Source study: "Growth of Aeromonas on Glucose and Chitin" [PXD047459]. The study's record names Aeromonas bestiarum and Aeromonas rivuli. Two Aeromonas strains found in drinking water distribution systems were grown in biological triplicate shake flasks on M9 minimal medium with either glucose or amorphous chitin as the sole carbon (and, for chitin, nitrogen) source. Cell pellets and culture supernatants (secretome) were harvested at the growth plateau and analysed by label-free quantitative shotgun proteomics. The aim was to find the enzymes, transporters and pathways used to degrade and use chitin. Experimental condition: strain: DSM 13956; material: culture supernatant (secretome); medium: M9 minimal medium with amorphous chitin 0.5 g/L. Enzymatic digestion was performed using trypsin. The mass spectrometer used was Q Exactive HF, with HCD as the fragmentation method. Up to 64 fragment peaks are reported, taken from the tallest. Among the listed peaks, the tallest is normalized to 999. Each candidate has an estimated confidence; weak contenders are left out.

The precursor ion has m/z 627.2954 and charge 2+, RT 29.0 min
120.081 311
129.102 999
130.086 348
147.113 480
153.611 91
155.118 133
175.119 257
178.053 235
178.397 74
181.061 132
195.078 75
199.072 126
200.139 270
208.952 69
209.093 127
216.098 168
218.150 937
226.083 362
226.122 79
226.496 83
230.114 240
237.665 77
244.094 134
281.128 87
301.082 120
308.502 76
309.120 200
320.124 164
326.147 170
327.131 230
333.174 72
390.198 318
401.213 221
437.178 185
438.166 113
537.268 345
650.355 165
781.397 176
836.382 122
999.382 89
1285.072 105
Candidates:
1. ENTQMLFGDAK	0.99
Calculated monoisotopic mass: 1252.5758 Da
Matched intensity: 65%
Peak labels: 120.08 = imm. F; 129.10 = y1-H2O; 130.09 = y1-NH3; 147.11 = y1; 200.14 = y2-H2O; 216.10 = a2; 218.15 = y2; 226.08 = b2-H2O; 230.11 = TQ internal; 244.09 = b2; 320.12 = FGD internal; 327.13 = b3-H2O; 333.17 = y3; 390.20 = y4; 537.27 = y5; 650.36 = y6; 781.40 = y7